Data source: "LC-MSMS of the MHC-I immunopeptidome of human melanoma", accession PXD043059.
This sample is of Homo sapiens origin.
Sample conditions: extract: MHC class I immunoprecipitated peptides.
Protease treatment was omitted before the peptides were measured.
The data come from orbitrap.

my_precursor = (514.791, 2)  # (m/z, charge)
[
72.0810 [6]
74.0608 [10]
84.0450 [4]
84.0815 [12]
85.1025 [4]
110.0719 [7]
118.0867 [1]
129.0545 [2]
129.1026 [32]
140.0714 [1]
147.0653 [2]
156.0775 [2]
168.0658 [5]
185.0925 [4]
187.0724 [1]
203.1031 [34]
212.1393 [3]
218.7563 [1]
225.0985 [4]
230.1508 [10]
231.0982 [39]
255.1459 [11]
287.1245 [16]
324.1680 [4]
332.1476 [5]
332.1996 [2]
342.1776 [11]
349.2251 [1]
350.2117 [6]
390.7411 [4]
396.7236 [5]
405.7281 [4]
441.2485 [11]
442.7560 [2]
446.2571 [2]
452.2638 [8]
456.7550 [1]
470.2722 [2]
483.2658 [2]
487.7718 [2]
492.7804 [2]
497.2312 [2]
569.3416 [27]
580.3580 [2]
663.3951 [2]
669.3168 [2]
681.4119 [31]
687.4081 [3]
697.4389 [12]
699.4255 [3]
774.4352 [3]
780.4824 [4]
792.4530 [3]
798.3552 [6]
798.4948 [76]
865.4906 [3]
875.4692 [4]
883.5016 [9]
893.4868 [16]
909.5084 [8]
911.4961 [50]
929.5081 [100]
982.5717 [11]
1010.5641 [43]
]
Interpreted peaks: 72.08 imm. V, 74.06 a1, 84.05 imm. E-H2O, 84.08 imm. K-NH3, 110.07 imm. H, 118.09 y1, 203.10 a2, 212.14 TK-H2O internal, 225.10 SH internal, 230.15 TK internal, 231.10 b2, 255.15 y2, 324.17 y3-H2O, 332.15 b3, 342.18 y3, 349.23 y6(2+), 390.74 y7-H2O(2+), 441.25 y4, 452.26 KVSH internal, 569.34 y5, 687.41 b6, 697.44 y6, 774.44 b7, 780.48 y7-H2O, 798.49 y7, 883.50 a8, 893.49 b8-H2O, 909.51 y8-H2O, 911.50 b8
Possible peptides:
#1 TETKKVSHV, 0.99
PTMs: none
Theoretical neutral mass: 1027.5662 Da
Share of listed intensity explained: 56%
Cleavages seen: 7 of 8
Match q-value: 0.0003
Observed mass: 1027.567 Da
Order taken from the database: T1-E2